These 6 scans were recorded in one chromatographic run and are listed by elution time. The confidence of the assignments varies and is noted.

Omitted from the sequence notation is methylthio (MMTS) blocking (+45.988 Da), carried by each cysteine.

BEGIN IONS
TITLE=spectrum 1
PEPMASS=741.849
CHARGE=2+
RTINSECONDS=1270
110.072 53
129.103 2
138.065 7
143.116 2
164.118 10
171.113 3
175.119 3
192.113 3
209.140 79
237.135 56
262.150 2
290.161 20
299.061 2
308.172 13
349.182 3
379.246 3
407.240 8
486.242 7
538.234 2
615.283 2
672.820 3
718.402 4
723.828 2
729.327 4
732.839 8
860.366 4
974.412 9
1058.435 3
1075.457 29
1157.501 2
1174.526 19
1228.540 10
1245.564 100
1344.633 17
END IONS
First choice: unassigned

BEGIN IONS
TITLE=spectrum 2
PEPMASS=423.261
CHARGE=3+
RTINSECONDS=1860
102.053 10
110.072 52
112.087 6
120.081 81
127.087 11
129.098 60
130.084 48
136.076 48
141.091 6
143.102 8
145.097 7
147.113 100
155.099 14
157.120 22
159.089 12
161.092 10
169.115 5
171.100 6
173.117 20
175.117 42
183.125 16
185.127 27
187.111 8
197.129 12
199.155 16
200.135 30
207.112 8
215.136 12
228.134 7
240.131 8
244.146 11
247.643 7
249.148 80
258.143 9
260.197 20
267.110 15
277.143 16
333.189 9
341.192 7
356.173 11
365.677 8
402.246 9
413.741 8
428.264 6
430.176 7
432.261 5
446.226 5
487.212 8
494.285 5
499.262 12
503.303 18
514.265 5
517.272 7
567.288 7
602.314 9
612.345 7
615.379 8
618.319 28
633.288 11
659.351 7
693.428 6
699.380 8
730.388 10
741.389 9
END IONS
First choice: not identified

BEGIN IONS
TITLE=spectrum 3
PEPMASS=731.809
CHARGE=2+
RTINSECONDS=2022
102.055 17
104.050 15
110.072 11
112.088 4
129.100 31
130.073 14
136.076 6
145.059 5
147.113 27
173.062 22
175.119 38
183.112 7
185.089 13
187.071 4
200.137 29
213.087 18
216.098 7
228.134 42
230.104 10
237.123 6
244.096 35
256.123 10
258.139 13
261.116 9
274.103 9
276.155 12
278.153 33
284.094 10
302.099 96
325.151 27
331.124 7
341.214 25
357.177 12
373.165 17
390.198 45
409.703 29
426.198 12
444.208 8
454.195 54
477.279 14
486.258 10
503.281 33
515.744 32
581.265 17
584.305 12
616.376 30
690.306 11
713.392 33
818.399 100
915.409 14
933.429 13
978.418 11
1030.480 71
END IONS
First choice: DGEMPDPEDSSRK
Match confidence: 0.98
Elemental formula: C57H91N17O26S
Theoretical neutral mass: 1461.6042 Da
Residues the ladder does not order: D1-E3, P7-D9, S10-R12
Fragment annotation: 147.113 [y1], 477.279 [y4], 818.399 [y7], 409.703 [y7^2], 933.429 [y8], 1030.480 [y9], 515.744 [y9^2], 581.265 [y10^2], 302.099 [b3], 915.409 [y8-H2O], 145.059 [a2], 274.103 [a3], 102.055 [imm. E], 112.088 [imm. R-NH3]

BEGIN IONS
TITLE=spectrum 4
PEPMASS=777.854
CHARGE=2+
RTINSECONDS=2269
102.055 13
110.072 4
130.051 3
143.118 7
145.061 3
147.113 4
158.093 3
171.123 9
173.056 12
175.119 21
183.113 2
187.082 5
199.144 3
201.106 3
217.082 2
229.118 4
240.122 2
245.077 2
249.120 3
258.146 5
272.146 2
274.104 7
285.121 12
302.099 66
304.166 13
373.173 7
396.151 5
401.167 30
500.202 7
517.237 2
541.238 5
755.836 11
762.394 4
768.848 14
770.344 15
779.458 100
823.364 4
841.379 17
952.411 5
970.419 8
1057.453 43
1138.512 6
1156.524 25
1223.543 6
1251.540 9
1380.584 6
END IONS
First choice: no reliable match

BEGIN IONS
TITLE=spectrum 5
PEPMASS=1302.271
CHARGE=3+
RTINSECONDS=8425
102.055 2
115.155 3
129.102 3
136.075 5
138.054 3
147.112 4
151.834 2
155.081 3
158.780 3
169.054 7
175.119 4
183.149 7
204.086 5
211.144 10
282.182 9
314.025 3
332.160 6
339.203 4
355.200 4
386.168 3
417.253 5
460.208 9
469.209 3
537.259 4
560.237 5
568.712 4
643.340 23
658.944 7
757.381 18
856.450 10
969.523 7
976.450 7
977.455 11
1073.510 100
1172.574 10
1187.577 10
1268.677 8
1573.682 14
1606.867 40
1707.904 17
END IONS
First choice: LPAYGASVAEEVAEEPEKECSPLESAVPGAENLESEK
Match confidence: 0.60
Fragment annotation: 147.112 [y1], 976.450 [y9], 1073.510 [y10], 537.259 [y10^2], 1172.574 [y11], 1573.682 [y29^2], 211.144 [b2], 282.182 [b3], 1187.577 [b12], 129.102 [y1-H2O], 183.149 [a2], 155.081 [int(PG)], 332.160 [int(PAY)], 102.055 [imm. E], 136.075 [imm. Y]

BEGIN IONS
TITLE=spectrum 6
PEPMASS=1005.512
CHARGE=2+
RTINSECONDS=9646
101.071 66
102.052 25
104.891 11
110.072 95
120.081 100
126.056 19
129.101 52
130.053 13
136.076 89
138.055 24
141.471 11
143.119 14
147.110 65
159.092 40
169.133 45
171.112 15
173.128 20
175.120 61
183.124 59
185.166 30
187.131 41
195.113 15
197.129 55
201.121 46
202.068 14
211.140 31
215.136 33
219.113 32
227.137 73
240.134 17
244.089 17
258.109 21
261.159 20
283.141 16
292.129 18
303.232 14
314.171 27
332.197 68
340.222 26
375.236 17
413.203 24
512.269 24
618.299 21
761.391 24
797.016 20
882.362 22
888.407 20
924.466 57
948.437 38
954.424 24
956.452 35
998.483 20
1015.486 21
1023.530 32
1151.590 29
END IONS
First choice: VPLSDEFAQVYSLADSIR
Match confidence: 0.90
Elemental formula: C90H140N22O30
Theoretical neutral mass: 2009.0106 Da
Source protein: Zinc finger ZZ-type and EF-hand domain containing 1 (ZZEF1, A0A8V1AB20)
Protein positions: 1359-1376
Residues the ladder does not order: V1-P2, L3-D5, E6-A8, Y11-D15, S16-I17
Fragment annotation: 175.120 [y1], 375.236 [y3], 924.466 [y8], 1023.530 [y9], 1151.590 [y10], 197.129 [b2], 512.269 [b5], 169.133 [a2], 413.203 [int(PLSD)], 101.071 [imm. Q], 120.081 [imm. F], 136.076 [imm. Y]

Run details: The sample was obtained from Gallus gallus. Conditions of this sample: strain: specific-pathogen-free White Leghorn; material: spleen; time: 4 days post-infection. Cleavage enzyme: trypsin. Instrument of acquisition: Q Exactive.